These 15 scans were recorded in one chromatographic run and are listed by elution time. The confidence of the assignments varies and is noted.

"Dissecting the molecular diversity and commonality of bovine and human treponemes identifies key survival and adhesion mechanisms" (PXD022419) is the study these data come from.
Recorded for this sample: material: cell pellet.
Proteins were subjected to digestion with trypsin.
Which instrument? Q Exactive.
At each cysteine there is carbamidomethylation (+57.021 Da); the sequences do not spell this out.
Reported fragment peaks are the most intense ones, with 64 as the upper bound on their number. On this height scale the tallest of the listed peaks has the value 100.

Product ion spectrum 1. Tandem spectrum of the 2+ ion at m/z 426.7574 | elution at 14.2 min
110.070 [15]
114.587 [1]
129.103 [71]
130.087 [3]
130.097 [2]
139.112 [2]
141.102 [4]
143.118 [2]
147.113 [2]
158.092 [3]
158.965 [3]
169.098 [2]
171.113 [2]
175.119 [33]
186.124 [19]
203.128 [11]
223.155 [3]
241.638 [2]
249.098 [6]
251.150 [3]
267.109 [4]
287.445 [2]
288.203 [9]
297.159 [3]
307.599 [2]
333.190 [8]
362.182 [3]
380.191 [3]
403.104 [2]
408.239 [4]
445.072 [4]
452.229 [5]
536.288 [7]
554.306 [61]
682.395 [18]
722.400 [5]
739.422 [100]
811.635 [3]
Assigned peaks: 110.07 -> immonium H; 143.12 -> a2; 158.09 -> y1-NH3; 171.11 -> b2; 175.12 -> y1; 186.12 -> int(GK); 223.16 -> int(HI-CO); 249.10 -> int(EH-H2O); 251.15 -> int(HI); 267.11 -> int(EH); 288.20 -> y2; 333.19 -> y5-NH3++; 362.18 -> int(EHI-H2O); 380.19 -> int(EHI); 408.24 -> y3-NH3; 452.23 -> int(GKEH); 554.31 -> y4; 682.40 -> y5; 722.40 -> y6-NH3; 739.42 -> y6
First choice: LGKEHIR
ID confidence: probable, 85%
Bonds covered: 5 of 6
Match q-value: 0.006

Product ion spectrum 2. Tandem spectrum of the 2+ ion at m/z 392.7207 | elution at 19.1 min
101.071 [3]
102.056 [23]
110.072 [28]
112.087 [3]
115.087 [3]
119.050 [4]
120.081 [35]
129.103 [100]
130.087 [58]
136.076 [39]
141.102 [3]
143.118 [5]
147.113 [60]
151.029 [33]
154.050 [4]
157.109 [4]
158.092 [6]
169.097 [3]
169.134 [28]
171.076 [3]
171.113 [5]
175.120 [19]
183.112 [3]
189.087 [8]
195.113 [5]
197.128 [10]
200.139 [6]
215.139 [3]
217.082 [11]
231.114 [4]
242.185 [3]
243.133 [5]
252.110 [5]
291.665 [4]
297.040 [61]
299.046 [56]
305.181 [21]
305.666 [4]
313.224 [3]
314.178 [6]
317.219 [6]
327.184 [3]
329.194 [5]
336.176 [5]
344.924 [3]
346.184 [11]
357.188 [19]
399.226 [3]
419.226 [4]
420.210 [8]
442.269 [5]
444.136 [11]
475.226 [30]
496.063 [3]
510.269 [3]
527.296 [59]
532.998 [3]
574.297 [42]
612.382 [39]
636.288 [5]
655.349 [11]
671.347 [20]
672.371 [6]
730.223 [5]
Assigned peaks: 102.06 -> immonium E; 112.09 -> immonium R-NH3; 157.11 -> y1-H2O; 158.09 -> y1-NH3; 175.12 -> y1; 336.18 -> y6++; 346.18 -> y3; 475.23 -> y4; 574.30 -> y5; 671.35 -> y6
First choice: IPVEGNR
ID confidence: probable, 85%
Bonds covered: 5 of 6
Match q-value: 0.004

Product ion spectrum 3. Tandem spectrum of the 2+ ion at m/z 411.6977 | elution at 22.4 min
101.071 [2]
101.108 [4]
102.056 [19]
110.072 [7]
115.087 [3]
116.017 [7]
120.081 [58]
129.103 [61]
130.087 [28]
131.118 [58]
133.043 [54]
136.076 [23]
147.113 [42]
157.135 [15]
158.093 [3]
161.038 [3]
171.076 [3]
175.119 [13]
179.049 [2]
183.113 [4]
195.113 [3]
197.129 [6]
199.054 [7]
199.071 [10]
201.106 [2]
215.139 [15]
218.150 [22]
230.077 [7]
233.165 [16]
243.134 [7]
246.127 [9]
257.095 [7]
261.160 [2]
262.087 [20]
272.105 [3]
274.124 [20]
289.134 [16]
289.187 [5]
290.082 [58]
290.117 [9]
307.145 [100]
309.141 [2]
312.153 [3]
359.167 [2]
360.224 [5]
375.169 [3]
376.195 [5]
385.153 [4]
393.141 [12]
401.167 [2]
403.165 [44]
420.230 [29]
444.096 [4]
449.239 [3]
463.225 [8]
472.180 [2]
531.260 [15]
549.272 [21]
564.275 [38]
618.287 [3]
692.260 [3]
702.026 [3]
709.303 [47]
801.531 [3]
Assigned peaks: none made
First choice: no confident match

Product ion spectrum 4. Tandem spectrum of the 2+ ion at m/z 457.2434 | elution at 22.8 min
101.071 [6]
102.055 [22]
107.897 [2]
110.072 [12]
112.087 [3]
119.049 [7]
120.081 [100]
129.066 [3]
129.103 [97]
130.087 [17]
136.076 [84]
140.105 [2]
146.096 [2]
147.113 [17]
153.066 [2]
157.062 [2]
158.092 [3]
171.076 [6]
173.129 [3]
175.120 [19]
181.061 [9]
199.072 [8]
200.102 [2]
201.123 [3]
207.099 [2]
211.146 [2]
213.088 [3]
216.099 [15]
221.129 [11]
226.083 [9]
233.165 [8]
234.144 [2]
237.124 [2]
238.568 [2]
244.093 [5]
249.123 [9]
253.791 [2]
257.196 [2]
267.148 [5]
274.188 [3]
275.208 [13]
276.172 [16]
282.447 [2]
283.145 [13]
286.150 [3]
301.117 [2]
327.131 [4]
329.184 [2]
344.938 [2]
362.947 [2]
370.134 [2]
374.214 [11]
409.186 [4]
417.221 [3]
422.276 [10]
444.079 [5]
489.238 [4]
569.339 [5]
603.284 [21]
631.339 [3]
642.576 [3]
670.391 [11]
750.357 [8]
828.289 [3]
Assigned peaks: 102.06 -> immonium E; 120.08 -> immonium F; 129.10 -> y1-H2O; 130.09 -> y1-NH3; 147.11 -> y1; 216.10 -> a2; 226.08 -> b2-H2O; 244.09 -> b2; 257.20 -> y2-H2O; 275.21 -> y2; 327.13 -> b3-H2O; 422.28 -> y3; 569.34 -> y4; 670.39 -> y5
First choice: NETFFKK
ID confidence: probable, 90%
Bonds covered: 5 of 6
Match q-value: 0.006

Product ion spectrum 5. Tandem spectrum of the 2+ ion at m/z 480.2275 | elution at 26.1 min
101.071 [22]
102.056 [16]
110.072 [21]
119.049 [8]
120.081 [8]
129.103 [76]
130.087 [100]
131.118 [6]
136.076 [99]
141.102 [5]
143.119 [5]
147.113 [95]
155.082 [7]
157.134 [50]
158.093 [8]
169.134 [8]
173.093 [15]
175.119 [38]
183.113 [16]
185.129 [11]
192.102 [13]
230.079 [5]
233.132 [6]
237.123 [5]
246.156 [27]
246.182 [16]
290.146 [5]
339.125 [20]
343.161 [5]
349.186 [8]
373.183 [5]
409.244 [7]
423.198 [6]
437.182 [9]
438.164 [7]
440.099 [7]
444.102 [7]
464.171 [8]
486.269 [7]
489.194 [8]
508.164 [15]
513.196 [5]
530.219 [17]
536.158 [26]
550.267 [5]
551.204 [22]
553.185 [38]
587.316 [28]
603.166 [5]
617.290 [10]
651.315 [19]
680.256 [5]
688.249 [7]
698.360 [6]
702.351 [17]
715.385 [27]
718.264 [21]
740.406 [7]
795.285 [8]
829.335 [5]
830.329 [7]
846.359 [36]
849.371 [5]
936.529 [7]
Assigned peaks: none made
First choice: unidentified

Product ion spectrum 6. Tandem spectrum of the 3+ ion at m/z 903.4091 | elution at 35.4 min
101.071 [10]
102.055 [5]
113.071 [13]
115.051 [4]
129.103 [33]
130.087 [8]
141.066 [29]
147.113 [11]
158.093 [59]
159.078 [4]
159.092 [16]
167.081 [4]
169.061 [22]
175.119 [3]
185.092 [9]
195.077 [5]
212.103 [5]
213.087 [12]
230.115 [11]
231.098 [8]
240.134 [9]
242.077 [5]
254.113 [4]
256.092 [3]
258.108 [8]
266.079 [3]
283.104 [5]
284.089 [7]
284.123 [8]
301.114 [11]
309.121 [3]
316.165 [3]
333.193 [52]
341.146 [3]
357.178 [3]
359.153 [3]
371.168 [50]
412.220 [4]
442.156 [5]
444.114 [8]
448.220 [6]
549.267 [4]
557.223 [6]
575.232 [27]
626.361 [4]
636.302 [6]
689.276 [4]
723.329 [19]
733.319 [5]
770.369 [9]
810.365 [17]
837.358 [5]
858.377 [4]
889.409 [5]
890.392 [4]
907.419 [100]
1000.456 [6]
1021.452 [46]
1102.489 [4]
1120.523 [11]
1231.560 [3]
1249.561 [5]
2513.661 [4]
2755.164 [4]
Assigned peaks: none made
First choice: no peptide assigned
Several fragments fit a peptide of similar m/z: NADGTETEKPDATQEVNPSSSTDWK/3 at m/z 903.07, with 147.11 -> y1; 301.11 -> b3; 333.19 -> y2; 448.22 -> y3; 549.27 -> y4; 636.30 -> y5; 689.28 -> b7; 723.33 -> y6; 810.37 -> y7; 907.42 -> y8; 1021.45 -> y9; 1120.52 -> y10

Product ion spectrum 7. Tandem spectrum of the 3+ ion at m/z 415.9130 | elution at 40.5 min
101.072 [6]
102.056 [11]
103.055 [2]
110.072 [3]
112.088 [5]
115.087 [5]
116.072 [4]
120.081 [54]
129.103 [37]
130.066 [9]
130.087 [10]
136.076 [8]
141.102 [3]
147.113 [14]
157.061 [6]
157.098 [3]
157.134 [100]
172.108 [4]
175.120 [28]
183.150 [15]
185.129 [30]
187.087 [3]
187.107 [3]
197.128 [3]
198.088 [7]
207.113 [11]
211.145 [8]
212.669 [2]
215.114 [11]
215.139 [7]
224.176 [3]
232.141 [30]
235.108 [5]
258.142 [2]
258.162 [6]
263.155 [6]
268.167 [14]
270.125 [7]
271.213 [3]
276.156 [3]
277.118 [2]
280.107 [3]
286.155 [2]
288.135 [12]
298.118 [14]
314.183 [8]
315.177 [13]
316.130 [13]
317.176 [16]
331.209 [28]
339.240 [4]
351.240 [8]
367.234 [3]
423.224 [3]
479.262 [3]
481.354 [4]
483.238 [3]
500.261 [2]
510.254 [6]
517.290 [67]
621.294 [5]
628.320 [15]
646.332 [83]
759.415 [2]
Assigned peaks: 101.07 -> immonium Q; 102.06 -> immonium E; 120.08 -> immonium F; 129.10 -> y1-H2O; 130.09 -> y1-NH3; 147.11 -> y1; 211.15 -> b4-NH3++; 224.18 -> b2-H2O; 258.14 -> y2-H2O; 276.16 -> y2; 339.24 -> b3; 423.22 -> y3; 510.25 -> y4; 621.29 -> y5-NH3
First choice: KLPVGIQSFEK
ID confidence: possible, 40%
Could also be: KLPIGVQSFEK, possible, 40%

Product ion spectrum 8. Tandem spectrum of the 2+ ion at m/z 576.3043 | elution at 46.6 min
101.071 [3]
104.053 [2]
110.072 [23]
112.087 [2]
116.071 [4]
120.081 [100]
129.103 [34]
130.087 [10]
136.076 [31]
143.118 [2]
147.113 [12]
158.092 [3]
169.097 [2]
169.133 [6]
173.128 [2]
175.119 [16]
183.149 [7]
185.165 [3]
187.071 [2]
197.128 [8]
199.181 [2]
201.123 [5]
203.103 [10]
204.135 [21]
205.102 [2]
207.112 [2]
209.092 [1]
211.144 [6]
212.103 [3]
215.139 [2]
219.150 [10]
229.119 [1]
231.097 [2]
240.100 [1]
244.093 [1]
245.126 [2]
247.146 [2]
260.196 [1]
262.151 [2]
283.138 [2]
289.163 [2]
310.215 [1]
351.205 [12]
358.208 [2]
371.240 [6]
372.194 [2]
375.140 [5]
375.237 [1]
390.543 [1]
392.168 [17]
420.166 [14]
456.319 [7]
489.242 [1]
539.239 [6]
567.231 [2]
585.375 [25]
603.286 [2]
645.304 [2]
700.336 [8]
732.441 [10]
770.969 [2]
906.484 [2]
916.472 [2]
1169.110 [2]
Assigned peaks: 101.07 -> immonium Q; 110.07 -> immonium H; 112.09 -> immonium R-NH3; 120.08 -> immonium F; 158.09 -> y1-NH3; 173.13 -> int(LS-CO); 175.12 -> y1; 183.15 -> int(PI-CO); 201.12 -> int(LS); 211.14 -> int(PI); 245.13 -> y2-NH3; 262.15 -> y2; 358.21 -> y3-NH3; 375.24 -> y3; 392.17 -> a4; 420.17 -> b4; 489.24 -> b9++; 539.24 -> a5; 567.23 -> b5; 585.38 -> y5; 732.44 -> y6
First choice: [-17.0265]-QGNHFPILSR
ID confidence: likely, 65%

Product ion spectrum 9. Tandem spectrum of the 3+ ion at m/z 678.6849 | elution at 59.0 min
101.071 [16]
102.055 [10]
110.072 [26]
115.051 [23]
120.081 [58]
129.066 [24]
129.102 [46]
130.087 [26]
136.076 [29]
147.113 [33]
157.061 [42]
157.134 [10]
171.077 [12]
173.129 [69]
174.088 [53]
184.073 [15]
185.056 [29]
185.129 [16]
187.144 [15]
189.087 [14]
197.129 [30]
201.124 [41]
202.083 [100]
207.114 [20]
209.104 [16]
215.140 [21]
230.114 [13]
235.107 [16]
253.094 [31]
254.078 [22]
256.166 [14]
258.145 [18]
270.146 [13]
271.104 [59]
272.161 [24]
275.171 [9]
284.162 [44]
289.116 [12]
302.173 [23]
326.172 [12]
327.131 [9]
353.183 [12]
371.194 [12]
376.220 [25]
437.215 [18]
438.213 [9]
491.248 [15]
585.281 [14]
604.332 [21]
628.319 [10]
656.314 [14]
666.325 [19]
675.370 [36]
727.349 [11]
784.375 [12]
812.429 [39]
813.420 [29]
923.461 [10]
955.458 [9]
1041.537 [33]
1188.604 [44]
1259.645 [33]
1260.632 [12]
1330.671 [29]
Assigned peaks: 101.07 -> immonium Q; 110.07 -> immonium H; 120.08 -> immonium F; 129.10 -> y1-H2O; 130.09 -> y1-NH3; 147.11 -> y1; 157.13 -> int(LA-CO); 171.08 -> int(TS-H2O); 173.13 -> int(SL-CO); 174.09 -> a2; 184.07 -> b2-H2O; 185.06 -> b2-NH3; 185.13 -> int(LA); 187.14 -> int(LT-CO); 189.09 -> int(TS); 197.13 -> int(LT-H2O); 201.12 -> int(SL); 202.08 -> b2; 209.10 -> int(HA); 215.14 -> int(LT); 230.11 -> int(TQ); 256.17 -> int(LAA); 258.15 -> y2-NH3; 271.10 -> b3-H2O; 272.16 -> int(SLA); 275.17 -> y2; 284.16 -> int(SLT-H2O); 289.12 -> b3; 302.17 -> int(SLT); 376.22 -> y3; 437.22 -> int(HALD); 438.21 -> int(TQHA); 491.25 -> y4; 604.33 -> y5; 675.37 -> y6; 812.43 -> y7; 923.46 -> y8-NH3; 1041.54 -> y9; 1188.60 -> y10; 1259.65 -> y11; 1330.67 -> y12
First choice: NSSLTSLAAFTQHALDTQK as its M+1 isotope
ID confidence: probable, 90%
Bonds covered: 13 of 18

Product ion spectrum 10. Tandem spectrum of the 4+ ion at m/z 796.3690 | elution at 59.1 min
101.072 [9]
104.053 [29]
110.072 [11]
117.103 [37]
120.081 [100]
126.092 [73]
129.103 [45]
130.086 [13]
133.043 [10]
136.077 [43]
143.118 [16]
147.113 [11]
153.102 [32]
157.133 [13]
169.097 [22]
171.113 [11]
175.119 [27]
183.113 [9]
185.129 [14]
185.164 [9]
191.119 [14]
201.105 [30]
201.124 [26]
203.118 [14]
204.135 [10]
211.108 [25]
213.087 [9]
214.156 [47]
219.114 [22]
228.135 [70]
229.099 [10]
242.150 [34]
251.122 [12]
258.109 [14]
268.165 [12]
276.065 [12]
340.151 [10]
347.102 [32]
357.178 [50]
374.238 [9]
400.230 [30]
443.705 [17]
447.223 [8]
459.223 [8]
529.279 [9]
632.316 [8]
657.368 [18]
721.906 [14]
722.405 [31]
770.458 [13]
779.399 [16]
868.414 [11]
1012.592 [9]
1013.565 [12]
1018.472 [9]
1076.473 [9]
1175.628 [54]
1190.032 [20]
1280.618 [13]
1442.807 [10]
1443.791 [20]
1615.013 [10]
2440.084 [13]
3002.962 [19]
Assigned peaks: 101.07 -> immonium Q; 104.05 -> immonium M; 110.07 -> immonium H; 120.08 -> immonium F; 129.10 -> y1-H2O; 130.09 -> y1-NH3; 136.08 -> immonium Y; 147.11 -> y1; 204.14 -> y2; 211.11 -> b2-NH3; 228.14 -> b2; 340.15 -> b3-NH3; 357.18 -> b3; 374.24 -> y4; 447.22 -> int(EVAF); 632.32 -> y6; 779.40 -> y7; 1018.47 -> y19++; 1280.62 -> y12
First choice: VQEVAFMPMNADDGPHYGANMKFEEGLGK
ID confidence: probable, 90%
Bonds covered: 9 of 28
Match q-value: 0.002

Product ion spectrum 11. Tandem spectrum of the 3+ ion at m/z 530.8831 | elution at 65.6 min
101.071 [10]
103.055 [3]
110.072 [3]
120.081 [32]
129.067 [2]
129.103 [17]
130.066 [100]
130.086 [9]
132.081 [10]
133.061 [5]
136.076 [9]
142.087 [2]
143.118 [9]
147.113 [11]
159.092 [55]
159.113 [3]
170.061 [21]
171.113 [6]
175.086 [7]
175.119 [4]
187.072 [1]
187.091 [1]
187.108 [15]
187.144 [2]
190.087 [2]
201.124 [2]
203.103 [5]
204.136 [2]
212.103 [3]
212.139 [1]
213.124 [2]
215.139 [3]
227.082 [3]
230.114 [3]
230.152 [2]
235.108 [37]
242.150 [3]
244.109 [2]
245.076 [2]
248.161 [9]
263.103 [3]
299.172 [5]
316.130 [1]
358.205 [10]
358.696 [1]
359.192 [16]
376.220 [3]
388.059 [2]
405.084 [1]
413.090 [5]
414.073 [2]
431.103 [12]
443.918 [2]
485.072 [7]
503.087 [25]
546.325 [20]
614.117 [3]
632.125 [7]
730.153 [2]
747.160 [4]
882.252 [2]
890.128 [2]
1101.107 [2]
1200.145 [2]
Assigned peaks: none made
First choice: no peptide assigned

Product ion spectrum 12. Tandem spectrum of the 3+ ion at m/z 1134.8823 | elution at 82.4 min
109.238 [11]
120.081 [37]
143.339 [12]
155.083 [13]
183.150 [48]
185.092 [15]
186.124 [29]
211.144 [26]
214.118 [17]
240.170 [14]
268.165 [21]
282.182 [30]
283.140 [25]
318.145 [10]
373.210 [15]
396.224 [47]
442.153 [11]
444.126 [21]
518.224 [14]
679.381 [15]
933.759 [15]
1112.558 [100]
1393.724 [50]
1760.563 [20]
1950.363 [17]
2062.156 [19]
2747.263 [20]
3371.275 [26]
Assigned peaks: 120.08 -> immonium F; 186.12 -> a2; 214.12 -> b2; 268.17 -> int(PGI); 282.18 -> int(PIA); 283.14 -> b3-H2O; 318.15 -> int(VSM); 396.22 -> int(PGIQ); 518.22 -> int(PSFAD); 1112.56 -> y10; 1393.72 -> y13
First choice: NVSMSSECSTTPSPGIQVFPIAPSFADTFLSK
ID confidence: possible, 60%

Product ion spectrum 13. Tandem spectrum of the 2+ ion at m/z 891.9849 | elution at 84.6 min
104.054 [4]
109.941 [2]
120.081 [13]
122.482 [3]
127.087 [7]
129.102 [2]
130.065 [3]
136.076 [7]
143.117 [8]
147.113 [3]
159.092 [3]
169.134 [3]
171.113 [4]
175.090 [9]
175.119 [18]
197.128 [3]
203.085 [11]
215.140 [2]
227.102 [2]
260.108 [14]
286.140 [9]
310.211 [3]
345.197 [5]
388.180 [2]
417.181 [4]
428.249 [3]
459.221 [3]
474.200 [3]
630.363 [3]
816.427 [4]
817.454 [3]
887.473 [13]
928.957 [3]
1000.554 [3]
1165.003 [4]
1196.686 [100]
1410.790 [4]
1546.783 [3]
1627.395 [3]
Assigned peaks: 104.05 -> immonium M; 143.12 -> int(GI-CO); 159.09 -> immonium W; 169.13 -> int(VP-CO); 171.11 -> int(GI); 175.09 -> a2; 175.12 -> y1; 197.13 -> int(VP); 203.09 -> b2; 260.11 -> b3; 286.14 -> int(GID); 310.21 -> int(PVL); 417.18 -> int(MGID); 630.36 -> y6; 816.43 -> y7; 887.47 -> y8; 1000.55 -> y9; 1196.69 -> y11; 1410.79 -> y13
First choice: AMGIDVPVLAWGIGIDR
ID confidence: probable, 95%
Bonds covered: 9 of 16
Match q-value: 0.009

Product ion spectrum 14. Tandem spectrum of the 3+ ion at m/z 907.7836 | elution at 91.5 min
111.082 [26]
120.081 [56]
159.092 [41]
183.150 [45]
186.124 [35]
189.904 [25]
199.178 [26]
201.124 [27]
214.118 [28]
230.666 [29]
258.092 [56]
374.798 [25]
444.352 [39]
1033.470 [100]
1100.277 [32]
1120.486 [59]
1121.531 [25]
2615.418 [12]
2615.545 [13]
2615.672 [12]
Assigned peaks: 120.08 -> immonium F; 159.09 -> immonium W; 201.12 -> b2; 1033.47 -> y9
First choice: ISLDDFWALNVDVISPCAMENAIK
ID confidence: possible, 60%

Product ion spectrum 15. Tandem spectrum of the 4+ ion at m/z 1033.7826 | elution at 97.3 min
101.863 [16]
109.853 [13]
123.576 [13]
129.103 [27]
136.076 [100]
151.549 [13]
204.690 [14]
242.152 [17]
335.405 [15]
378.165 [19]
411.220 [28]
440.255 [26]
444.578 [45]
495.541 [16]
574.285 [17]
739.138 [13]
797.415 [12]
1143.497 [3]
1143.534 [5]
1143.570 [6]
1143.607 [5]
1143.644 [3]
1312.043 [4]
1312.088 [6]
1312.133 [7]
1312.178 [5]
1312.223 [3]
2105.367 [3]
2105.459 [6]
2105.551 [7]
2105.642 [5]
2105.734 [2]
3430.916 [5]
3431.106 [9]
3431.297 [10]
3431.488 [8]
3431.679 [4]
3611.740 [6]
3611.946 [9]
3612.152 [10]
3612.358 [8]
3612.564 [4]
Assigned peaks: 129.10 -> y1-H2O; 136.08 -> immonium Y; 378.17 -> b3; 411.22 -> y3; 574.29 -> y4; 797.42 -> y6-H2O; 1143.57 -> y9
First choice: VDYITGEDKVTTMPTIQLEDTALIDLINDVQLYYTK
ID confidence: possible, 60%